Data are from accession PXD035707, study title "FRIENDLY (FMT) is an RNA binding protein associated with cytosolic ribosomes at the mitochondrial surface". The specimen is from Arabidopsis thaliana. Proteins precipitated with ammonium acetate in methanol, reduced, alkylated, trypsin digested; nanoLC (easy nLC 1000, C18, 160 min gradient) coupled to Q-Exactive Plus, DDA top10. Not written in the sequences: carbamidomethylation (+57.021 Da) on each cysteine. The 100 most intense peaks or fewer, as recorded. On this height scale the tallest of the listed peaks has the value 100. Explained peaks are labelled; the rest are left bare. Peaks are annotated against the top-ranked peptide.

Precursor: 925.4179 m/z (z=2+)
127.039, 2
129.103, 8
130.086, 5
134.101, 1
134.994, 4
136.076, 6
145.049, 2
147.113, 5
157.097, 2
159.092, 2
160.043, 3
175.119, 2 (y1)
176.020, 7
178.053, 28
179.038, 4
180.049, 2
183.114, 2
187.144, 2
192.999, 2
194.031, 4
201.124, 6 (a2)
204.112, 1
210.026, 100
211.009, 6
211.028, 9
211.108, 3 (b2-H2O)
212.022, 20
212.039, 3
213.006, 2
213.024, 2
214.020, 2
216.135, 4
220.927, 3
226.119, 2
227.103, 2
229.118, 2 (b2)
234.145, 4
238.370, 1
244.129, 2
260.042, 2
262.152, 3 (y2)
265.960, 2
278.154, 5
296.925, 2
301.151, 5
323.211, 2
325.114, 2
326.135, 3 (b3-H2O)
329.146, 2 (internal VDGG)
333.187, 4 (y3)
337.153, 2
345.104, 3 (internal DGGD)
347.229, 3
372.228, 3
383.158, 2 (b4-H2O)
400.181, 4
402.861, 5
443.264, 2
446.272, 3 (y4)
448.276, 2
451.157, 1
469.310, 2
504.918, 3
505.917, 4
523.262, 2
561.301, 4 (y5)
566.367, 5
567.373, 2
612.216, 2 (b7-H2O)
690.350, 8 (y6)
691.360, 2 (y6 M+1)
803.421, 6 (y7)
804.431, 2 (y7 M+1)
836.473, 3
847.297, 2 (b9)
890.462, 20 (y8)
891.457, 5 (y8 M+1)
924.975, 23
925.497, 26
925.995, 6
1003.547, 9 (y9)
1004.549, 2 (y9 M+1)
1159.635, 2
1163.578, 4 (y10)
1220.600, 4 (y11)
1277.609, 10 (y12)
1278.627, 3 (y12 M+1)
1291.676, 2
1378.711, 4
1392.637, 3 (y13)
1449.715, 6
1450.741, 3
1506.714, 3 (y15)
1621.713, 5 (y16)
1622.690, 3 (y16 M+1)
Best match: EVDGGDGGCISLEDLASR [99%]
PTMs: only the fixed ones; Molecular formula: C73H120N22O32S; Monoisotopic mass: 1848.8160 Da; Precursor mass error: +2.9 ppm; Matched intensity: 25%; Bonds covered: 15 of 17; Protein: Probable calcium-binding protein CML35 (CML35, P30188); Measured neutral mass: 1848.821 Da